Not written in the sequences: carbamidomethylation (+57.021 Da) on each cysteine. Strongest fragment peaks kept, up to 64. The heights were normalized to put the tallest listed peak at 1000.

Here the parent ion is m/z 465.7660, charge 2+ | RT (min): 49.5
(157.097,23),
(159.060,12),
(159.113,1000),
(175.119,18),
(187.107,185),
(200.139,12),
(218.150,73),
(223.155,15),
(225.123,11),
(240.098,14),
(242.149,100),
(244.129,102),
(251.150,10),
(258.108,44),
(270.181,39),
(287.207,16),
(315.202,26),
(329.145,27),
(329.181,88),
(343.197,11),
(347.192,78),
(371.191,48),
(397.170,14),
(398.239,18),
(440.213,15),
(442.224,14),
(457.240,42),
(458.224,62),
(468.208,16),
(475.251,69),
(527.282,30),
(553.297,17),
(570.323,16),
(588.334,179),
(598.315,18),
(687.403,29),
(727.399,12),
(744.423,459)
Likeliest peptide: SVGVLQEAK
Certainty: near certain, 99%
PTMs: none
Formula: C40H71N11O14
Bond coverage: 6 of 8
Protein: Uncharacterized protein (SPO3587, Q5LMH6)
Residues: 86-94
Taxon: Ruegeria pomeroyi
Precursor neutral mass: 929.517 Da
Order not shown by the fragments: S1-V2, A8-K9
Fragment assignments:
- y2, 218.150
- y3, 347.192
- y4, 475.251
- y5, 588.334
- y6, 687.403
- y7, 744.423
- b2, 187.107
- b3, 244.129
- b4, 343.197
- y2-H2O, 200.139
- y3-H2O, 329.181
- y4-H2O, 457.240
- y4-NH3, 458.224
- y5-H2O, 570.323
- y7-NH3, 727.399
- a2, 159.113
- a4, 315.202
- internal VG, 157.097
- internal QE-H2O, 240.098
- internal LQ, 242.149
- internal QE, 258.108
- internal GVL, 270.181
- internal QEA, 329.145
- internal LQE, 371.191
- internal GVLQ, 398.239

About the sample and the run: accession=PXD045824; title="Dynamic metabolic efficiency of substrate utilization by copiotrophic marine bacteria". The study's record names Alteromonas macleodii and Ruegeria pomeroyi DSS-3. Sample details: strain: DSS-3; material: cells; medium: acetate. Peptides were produced with trypsin as the protease. The experiment used Orbitrap Fusion as its mass spectrometer.